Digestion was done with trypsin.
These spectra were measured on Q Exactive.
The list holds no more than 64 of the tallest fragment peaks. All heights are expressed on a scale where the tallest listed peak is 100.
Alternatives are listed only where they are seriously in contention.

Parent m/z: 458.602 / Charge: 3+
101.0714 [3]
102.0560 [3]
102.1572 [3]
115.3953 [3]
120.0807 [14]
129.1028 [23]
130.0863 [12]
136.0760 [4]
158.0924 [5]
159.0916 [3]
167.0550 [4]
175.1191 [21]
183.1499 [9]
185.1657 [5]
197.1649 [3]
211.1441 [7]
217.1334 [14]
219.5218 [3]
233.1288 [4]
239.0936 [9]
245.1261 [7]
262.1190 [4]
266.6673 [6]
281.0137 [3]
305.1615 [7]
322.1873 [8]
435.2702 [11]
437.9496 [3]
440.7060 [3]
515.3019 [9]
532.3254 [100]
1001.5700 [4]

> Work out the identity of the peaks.
175.1191 -> y1+ +R | 322.1873 -> y2+ +F | 435.2702 -> y3+ +L | 532.3254 -> y4+ +P | 266.6673 -> y4++ | 1001.5700 -> y8+ | 245.1261 -> b2+ +PF | 158.0924 -> y1-NH3+ | 305.1615 -> y2-NH3+ | 515.3019 -> y4-NH3+ | 217.1334 -> a2+ | 183.1499 -> LP-CO internal | 211.1441 -> LP internal | 101.0714 -> imm Q | 120.0807 -> imm F

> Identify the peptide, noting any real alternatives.
* PFKIDQLPLFR	near certain

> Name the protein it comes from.
Surfactin synthase subunit 1 (srfAA, P27206), residues 2197 to 2207.